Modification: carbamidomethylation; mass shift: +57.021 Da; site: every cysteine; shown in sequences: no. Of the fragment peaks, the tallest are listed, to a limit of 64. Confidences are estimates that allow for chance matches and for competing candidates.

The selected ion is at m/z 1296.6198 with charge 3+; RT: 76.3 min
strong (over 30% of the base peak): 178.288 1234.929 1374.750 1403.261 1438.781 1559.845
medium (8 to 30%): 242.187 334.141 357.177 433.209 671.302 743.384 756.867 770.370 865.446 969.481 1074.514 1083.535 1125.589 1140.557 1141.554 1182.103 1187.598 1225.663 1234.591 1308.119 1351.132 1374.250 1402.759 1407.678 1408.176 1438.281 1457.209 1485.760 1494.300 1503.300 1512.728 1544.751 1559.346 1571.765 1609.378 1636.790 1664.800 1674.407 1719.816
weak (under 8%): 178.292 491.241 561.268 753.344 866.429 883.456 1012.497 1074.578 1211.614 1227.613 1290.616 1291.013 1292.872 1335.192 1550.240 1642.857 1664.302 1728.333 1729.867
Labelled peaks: 334.141 (b3) | 433.209 (b4) | 491.241 (y4) | 561.268 (b5) | 756.867 (y15²⁺) | 969.481 (y19²⁺) | 1074.514 (b10) | 1125.589 (y10) | 1187.598 (b11) | 1290.616 (prec-H2O³⁺) | 1351.132 (y25²⁺) | 1407.678 (y26²⁺) | 1408.176 (y26²⁺ 13C) | 1457.209 (y27²⁺) | 1512.728 (y15) | 1664.302 (y31²⁺) | 1719.816 (y32-NH3²⁺) | 1728.333 (y32²⁺)
Call: DAFVQGEDIVLSE[+14.0157]E[+14.0157]NEFPTQVGDASGTPHLSVGCVR
Match confidence: long shot
Competing matches: DAFVQGEDIVLSE[+14.0157]ENE[+14.0157]FPTQVGDASGTPHLSVGCVR, long shot; DAFVQGEDIVLSEE[+14.0157]NE[+14.0157]FPTQVGDASGTPHLSVGCVR, long shot
Observed mass: 3886.838 Da

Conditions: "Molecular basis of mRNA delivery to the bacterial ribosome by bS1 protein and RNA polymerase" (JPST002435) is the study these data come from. This one is from Escherichia coli. Conditions of this sample: fraction: peptide SEC fraction 5. Proteins were subjected to digestion with trypsin. Tandem mass spectra were obtained on Orbitrap Fusion Lumos by means of HCD fragmentation.